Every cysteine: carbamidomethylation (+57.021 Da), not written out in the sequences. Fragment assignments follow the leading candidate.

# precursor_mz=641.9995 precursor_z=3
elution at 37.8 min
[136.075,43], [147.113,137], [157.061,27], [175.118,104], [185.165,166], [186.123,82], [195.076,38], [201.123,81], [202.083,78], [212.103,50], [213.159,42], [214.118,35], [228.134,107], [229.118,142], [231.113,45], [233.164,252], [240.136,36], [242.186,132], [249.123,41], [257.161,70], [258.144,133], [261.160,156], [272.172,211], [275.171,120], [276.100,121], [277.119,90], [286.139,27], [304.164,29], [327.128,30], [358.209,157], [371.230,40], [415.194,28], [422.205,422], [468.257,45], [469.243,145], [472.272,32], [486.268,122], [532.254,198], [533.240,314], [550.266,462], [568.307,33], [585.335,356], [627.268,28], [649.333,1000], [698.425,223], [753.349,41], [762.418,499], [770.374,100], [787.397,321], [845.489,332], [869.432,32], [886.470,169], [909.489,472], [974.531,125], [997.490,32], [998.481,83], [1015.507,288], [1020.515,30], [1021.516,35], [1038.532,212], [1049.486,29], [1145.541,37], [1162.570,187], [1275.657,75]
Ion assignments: y1 +K (147.113), y2 +Q (275.171), y3 +M(ox) (422.205), y4 +Q (550.266), y5 +V (649.333), y6 +L (762.418), y7 +F (909.489), y8 +E (1038.532), b2 +LK (242.186), b3 +E (371.230), b4 +T (472.272), b7 +NSN (787.397), b8 +V (886.470), b9 +E (1015.507), b10 +F (1162.570), b11 +L (1275.657), y2-H2O (257.161), y2-NH3 (258.144), y3-CH4SO (358.209), y4-CH4SO (486.268), y4-H2O (532.254), y4-NH3 (533.240), y5-CH4SO (585.335), y7-CH4SO (845.489), y8-CH4SO (974.531), y8-H2O (1020.515), y8-NH3 (1021.516), b5-H2O (568.307), b7-NH3 (770.374), b8-NH3 (869.432), b9-H2O (997.490), b9-NH3 (998.481), b10-NH3 (1145.541), int(LV-CO) (185.165), int(NV-CO) (186.123), int(VE-CO) (201.123), int(NS) (202.083), int(LV) (213.159), int(NV) (214.118), int(VQ) (228.134), int(VE) (229.118), int(FL-CO) (233.164), int(EF-CO) (249.123), int(FL) (261.160), int(QM(ox)) (276.100), int(EF) (277.119), int(NSNV) (415.194)
Putative peptide: LKETNSNVEFLVQM(ox)QK - almost certain, 99%
Elemental formula: C83H138N22O28S; Precursor error: -0.3 ppm; Share of listed intensity explained: 88%; Protein match: Transcription termination factor Rho (rho, A0A4Y4B8I8); Location: 604-619; Measured neutral mass: 1922.977 Da; Order not shown by the fragments: L1-K2, N5-N7

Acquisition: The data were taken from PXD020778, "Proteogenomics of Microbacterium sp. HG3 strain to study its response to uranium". Organism(s): Microbacterium sp. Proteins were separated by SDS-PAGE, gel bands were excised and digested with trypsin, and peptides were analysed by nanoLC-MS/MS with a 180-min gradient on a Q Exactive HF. Recorded for this sample: strain: HG3. The sample was digested using trypsin. The peptides were measured on Q Exactive HF.